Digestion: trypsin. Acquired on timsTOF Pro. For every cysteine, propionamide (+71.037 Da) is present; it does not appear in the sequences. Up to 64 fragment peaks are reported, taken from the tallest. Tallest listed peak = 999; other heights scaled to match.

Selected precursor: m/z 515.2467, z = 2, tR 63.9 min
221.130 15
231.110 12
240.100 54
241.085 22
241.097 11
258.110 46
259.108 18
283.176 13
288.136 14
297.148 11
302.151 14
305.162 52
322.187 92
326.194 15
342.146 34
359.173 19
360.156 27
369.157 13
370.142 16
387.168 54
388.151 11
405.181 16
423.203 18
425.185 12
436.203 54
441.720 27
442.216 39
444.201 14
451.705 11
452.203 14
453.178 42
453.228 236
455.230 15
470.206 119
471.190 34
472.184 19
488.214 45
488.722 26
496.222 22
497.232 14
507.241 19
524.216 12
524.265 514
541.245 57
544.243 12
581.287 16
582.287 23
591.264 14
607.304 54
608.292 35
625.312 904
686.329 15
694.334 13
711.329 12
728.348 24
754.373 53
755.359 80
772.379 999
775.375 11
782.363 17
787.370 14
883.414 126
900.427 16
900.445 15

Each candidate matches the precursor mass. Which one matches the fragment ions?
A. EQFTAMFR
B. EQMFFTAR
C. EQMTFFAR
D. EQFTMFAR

Answer: A

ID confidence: 99%
Annotated peaks: 240.100 [b2-18]; 241.085 [b2-17]; 258.110 [b2]; 305.162 [y2-17]; 322.187 [y2]; 387.168 [b3-18]; 388.151 [b3-17]; 405.181 [b3]; 436.203 [y3-17]; 441.720 [y7-18^2]; 442.216 [y7-17^2]; 453.228 [y3]; 488.214 [b4-18]; 507.241 [y4-17]; 524.265 [y4]; 607.304 [y5-18]; 608.292 [y5-17]; 625.312 [y5]; 754.373 [y6-18]; 755.359 [y6-17]; 772.379 [y6]; 883.414 [y7-17]; 900.445 [y7]